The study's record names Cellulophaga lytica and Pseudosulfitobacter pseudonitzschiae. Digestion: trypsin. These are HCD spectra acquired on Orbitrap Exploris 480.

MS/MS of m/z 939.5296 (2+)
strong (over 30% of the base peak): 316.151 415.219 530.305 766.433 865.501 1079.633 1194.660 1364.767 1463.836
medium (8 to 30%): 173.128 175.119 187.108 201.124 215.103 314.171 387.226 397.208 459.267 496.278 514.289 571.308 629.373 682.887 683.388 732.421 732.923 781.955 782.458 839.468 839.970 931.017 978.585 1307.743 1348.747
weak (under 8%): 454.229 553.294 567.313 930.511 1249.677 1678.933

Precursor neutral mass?
First m/z − 1.00728, then × 2: 1877.045 Da.

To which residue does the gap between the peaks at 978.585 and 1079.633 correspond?
For a gap of 101.048, the match is threonine (T), with residue mass 101.048.

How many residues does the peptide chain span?
18 amino acid residues.

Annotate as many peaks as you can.
175.119 y1 +R | 459.267 y4 +NGI | 530.305 y5 +A | 629.373 y6 +V | 766.433 y7 +H | 865.501 y8 +V | 978.585 y9 +L | 1079.633 y10 +T | 1194.660 y11 +D | 1307.743 y12 +L | 1364.767 y13 +G | 682.887 y13++ | 1463.836 y14 +V | 732.421 y14++ | 781.955 y15++ +V | 839.468 y16++ +D | 201.124 b2 +TV | 316.151 b3 +D | 415.219 b4 +V | 514.289 b5 +V | 571.308 b6 +G | 1249.677 b12 | 1348.747 b13 +V | 397.208 b4-H2O | 496.278 b5-H2O | 553.294 b6-H2O | 173.128 a2 | 387.226 a4 | 931.017 precursor-NH3++ | 187.108 internal-VD-CO | 215.103 internal-VD | 314.171 internal-VDV | 683.388 y13++ iso1 | 732.923 y14++ iso1 | 782.458 y15++ iso1 | 839.970 y16++ iso1

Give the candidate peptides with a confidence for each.
TVDVVGLDTLVHVANGIR, high

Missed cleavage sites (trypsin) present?
None.

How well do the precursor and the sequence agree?
The error is +4.0 ppm relative to the theoretical m/z of 939.5258.